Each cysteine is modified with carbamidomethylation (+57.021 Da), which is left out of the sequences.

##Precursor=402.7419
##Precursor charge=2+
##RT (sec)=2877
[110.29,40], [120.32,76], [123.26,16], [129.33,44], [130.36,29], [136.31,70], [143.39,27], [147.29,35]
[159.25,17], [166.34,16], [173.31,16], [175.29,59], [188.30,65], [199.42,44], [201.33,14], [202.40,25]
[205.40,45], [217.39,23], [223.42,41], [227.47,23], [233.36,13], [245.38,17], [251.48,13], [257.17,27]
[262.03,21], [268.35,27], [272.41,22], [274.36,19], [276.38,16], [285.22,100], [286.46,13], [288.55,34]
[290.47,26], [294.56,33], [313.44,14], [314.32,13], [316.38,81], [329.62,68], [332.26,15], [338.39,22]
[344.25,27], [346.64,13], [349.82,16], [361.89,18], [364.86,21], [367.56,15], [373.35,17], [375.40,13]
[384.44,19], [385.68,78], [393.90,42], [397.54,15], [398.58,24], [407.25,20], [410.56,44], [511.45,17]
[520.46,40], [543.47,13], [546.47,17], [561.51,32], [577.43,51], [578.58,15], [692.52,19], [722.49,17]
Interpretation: RAGILM[+15.9949]K, probable, 95%
PTMs: oxidation on M6; Molecular formula: C34H65N11O9S; Monoisotopic mass: 803.4687 Da; Error: +0.6 ppm; Explained intensity: 22%; Bond coverage: 5 of 6; Source protein: RING-type E3 ubiquitin transferase (Mkrn1, F6QJX8); Organism: Mus musculus; Observed mass: 803.469 Da; Order not fixed by the main ion series: R1-A2
Peak annotations:
147.29  y(1)+
407.25  y(3)+
520.46  y(4)+
577.43  y(5)+
285.22  b(3)+
511.45  b(5)+
268.35  b(3)-NH3+
129.33  a(1)+
257.17  a(3)+
393.90  parent-H2O++
578.58  y(5)+ M+1

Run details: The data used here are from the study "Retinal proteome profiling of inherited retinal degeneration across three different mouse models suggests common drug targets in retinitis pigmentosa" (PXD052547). The origin of the sample is Mus musculus. Sample details: material: retina; genotype: RhoP23H/WT heterozygous; health: retinitis pigmentosa model (autosomal dominant). The proteins had been digested by trypsin. The peptide ions were fragmented by HCD; the mass spectrometer was Orbitrap Fusion Lumos. MS2 resolution: low (0.5 m/z tolerance).